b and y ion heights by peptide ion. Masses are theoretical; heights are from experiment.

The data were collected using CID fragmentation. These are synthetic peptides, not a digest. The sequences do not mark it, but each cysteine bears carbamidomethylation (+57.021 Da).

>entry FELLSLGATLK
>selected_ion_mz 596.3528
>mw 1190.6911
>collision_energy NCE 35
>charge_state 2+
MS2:
245.16 1 y5^2
260.20 5 y2
277.12 58 b2
345.21 1 y7^2
361.24 13 y3
390.20 46 b3
401.76 1 y8^2
432.28 10 y4
458.30 5 y9^2
489.30 53 y5
503.29 27 b4
522.82 1 y10^2
590.32 1 b5
602.39 13 y6
689.42 87 y7
703.40 20 b6
760.42 4 b7
802.50 55 y8
831.46 5 b8
915.59 100 y9
932.51 4 b9
1044.63 3 y10
1045.59 5 b10
//

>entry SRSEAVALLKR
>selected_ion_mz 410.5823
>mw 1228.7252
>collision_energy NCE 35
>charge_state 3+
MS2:
152.11 1 y2^2
175.12 29 y1
208.65 7 y3^2
230.61 1 b4^2
244.14 2 b2
265.19 42 y4^2
266.13 6 b5^2
300.71 82 y5^2
303.21 48 y2
315.66 9 b6^2
331.17 1 b3
350.25 13 y6^2
351.18 19 b7^2
385.77 9 y7^2
416.30 78 y3
450.29 32 y8^2
460.22 14 b4
464.27 2 b9^2
493.80 12 y9^2
528.31 1 b10^2
529.38 92 y4
531.25 100 b5
600.42 95 y5
630.32 72 b6
699.49 4 y6
701.36 61 b7
770.52 1 y7
814.44 15 b8
899.57 1 y8
927.53 4 b9
//

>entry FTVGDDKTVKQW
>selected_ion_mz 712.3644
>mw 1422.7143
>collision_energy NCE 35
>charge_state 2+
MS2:
205.10 2 y1
249.12 7 b2
333.16 14 y2
348.19 1 b3
382.18 1 b7^2
395.23 1 y6^2
405.21 1 b4
452.75 3 y7^2
461.25 17 y3
482.24 1 b9^2
510.26 2 y8^2
520.24 9 b5
538.77 12 y9^2
546.29 6 b10^2
560.32 6 y4
588.31 55 y10^2
610.32 100 b11^2
635.27 8 b6
638.83 16 y11^2
661.37 9 y5
763.36 8 b7
789.46 16 y6
864.41 8 b8
904.49 21 y7
963.48 39 b9
1019.52 7 y8
1076.54 25 y9
1091.57 45 b10
1175.61 11 y10
1219.63 2 b11
1276.65 1 y11
//

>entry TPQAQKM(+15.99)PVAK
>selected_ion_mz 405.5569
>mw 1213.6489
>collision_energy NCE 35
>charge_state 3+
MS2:
147.11 1 y1
159.11 1 y3^2
199.11 4 b2
207.64 1 y4^2
218.15 2 y2
281.16 3 y5^2
317.22 1 y3
327.17 10 b3
327.68 100 b6^2
345.20 3 y6^2
398.20 3 b4
414.27 9 y4
444.75 15 y8^2
508.78 13 y9^2
526.26 3 b5
534.78 4 b10^2
557.31 24 y10^2
561.31 3 y5
654.36 6 b6
689.40 1 y6
801.39 1 b7
817.46 1 y7
888.50 1 y8
1016.56 1 y9
//

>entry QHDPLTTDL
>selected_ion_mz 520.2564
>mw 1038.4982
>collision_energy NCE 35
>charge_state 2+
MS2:
239.61 1 b4^2
247.13 20 y2
266.12 1 b2
296.15 1 b5^2
346.67 4 b6^2
348.18 18 y3
381.15 6 b3
397.20 4 b7^2
449.22 22 y4
454.71 100 b8^2
456.23 2 y8^2
478.20 1 b4
562.31 1 y5
591.29 28 b5
659.36 5 y6
692.34 29 b6
774.39 6 y7
793.38 24 b7
908.41 16 b8
911.45 1 y8
//

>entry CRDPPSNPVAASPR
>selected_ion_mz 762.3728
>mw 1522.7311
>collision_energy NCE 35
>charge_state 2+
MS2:
272.17 2 y2
317.14 6 b2
349.20 1 y7^2
359.20 1 y3
414.18 3 b7^2
430.24 1 y4
432.17 52 b3
449.74 1 y9^2
462.70 1 b8^2
498.27 1 y10^2
501.28 3 y5
512.24 1 b9^2
529.22 1 b4
546.79 6 y11^2
583.27 1 b11^2
600.35 4 y6
604.31 1 y12^2
626.27 1 b5
626.79 1 b12^2
675.32 1 b13^2
682.36 2 y13^2
697.40 6 y7
713.30 2 b6
811.44 2 y8
827.35 2 b7
898.47 1 y9
924.40 1 b8
995.53 2 y10
1023.47 2 b9
1092.58 100 y11
1094.50 3 b10
1165.54 3 b11
1207.61 3 y12
1252.57 2 b12
1349.63 1 b13
//

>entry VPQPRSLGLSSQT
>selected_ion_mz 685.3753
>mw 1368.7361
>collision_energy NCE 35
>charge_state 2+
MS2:
197.13 1 b2
248.12 3 y2
325.19 5 b3
333.19 1 b6^2
335.16 2 y3
418.24 1 b8^2
422.19 4 y4
422.24 4 b4
474.76 2 y9^2
474.78 2 b9^2
518.30 5 b10^2
523.29 5 y10^2
535.27 5 y5
561.82 10 b11^2
578.34 27 b5
587.31 8 y11^2
592.29 12 y6
625.85 69 b12^2
635.84 100 y12^2
665.37 4 b6
705.38 2 y7
778.46 19 b7
792.41 3 y8
835.48 8 b8
948.51 25 y9
948.56 25 b9
1035.59 10 b10
1045.56 54 y10
1122.63 11 b11
1173.62 10 y11
1250.69 1 b12
1270.68 1 y12
//

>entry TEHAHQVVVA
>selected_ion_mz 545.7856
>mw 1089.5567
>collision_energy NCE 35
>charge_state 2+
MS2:
189.12 4 y2
231.10 1 b2
288.19 1 y3
326.69 1 y6^2
352.66 1 b6^2
362.21 1 y7^2
368.16 1 b3
387.26 1 y4
402.19 8 b7^2
430.74 2 y8^2
439.19 1 b4
451.73 54 b8^2
495.26 1 y9^2
501.26 100 b9^2
515.32 2 y5
576.25 1 b5
652.38 1 y6
704.31 1 b6
723.41 1 y7
803.38 5 b7
860.47 1 y8
902.45 14 b8
1001.52 1 b9
//

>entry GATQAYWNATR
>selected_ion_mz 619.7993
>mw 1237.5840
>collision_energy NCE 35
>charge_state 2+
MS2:
175.12 2 y1
230.11 10 b3
276.17 23 y2
324.17 1 y5^2
347.20 17 y3
358.17 4 b4
405.70 1 y6^2
429.21 31 b5
441.22 1 y7^2
461.25 49 y4
505.25 20 y8^2
555.77 61 y9^2
591.29 2 y10^2
592.27 39 b6
647.33 79 y5
778.35 25 b7
810.39 100 y6
881.43 52 y7
892.39 7 b8
963.43 15 b9
1009.48 8 y8
1064.48 8 b10
1110.53 1 y9
//

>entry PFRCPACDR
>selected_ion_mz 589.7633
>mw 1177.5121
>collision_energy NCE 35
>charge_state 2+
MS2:
175.12 21 y1
245.13 5 b2
261.11 1 y4^2
281.13 1 b4^2
290.15 3 y2
309.64 1 y5^2
329.66 1 b5^2
365.18 1 b6^2
401.23 19 b3
445.19 5 b7^2
450.18 4 y3
467.70 12 y7^2
502.71 14 b8^2
521.21 8 y4
541.24 11 y8^2
561.26 22 b4
618.27 34 y5
658.31 1 b5
729.35 9 b6
778.30 42 y6
889.38 2 b7
934.40 3 y7
1004.41 100 b8
1081.47 1 y8
//